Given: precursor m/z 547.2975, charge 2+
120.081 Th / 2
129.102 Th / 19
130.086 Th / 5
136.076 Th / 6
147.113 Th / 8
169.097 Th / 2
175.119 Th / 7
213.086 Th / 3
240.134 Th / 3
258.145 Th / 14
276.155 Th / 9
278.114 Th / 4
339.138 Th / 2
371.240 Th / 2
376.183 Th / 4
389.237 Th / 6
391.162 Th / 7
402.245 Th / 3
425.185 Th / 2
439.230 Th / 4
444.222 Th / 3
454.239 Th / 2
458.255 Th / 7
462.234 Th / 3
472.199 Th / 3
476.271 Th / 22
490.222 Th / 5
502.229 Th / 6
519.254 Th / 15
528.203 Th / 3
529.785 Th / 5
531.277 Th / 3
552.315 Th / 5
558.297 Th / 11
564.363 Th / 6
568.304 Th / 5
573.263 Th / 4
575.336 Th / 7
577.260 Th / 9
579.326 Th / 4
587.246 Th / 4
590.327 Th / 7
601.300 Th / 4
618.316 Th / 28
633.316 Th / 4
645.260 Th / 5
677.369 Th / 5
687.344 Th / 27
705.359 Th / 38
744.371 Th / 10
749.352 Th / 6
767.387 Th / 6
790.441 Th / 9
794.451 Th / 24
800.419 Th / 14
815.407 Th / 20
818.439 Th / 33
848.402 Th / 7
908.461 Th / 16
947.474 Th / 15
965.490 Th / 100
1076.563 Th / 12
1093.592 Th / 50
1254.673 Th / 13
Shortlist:
1) KGGFEVSIEK (prob. 0.99)
Modifications: none | Chemical formula: C49H80N12O16 | Precursor error: -1.0 ppm | Bond coverage: 7 of 9 | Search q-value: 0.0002 | Species: Chlamydomonas reinhardtii | Observed mass: 1092.580 Da
Peak labels: 147.113 -> y1; 276.155 -> y2; 389.237 -> y3; 476.271 -> y4; 575.336 -> y5; 908.461 -> y8; 965.490 -> y9; 519.254 -> b5; 618.316 -> b6; 705.359 -> b7; 818.439 -> b8; 947.474 -> b9; 129.102 -> y1-H2O; 130.086 -> y1-NH3; 258.145 -> y2-H2O; 458.255 -> y4-H2O; 169.097 -> b2-NH3; 502.229 -> b5-NH3; 601.300 -> b6-NH3; 687.344 -> b7-H2O; 800.419 -> b8-H2O; 590.327 -> a6; 790.441 -> a8; 376.183 -> int(FEV); 391.162 -> int(GGFE); 120.081 -> immonium F

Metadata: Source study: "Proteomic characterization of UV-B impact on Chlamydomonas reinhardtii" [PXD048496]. Organism: Chlamydomonas reinhardtii. The study examines how UV-B exposure changes the proteome of the green alga Chlamydomonas reinhardtii, with attention to photoprotection and light-harvesting complex proteins. Cells were exposed to UV-B or kept under a UV-B-blocking filter, both under dim white light, for 16 h, in three biological replicates each. Sample conditions: material: cells, membrane-enriched pellet; treatment: UV-B; time: 16 h; medium: High Salt Medium. Proteolysis was carried out with trypsin. The data come from Q Exactive HF.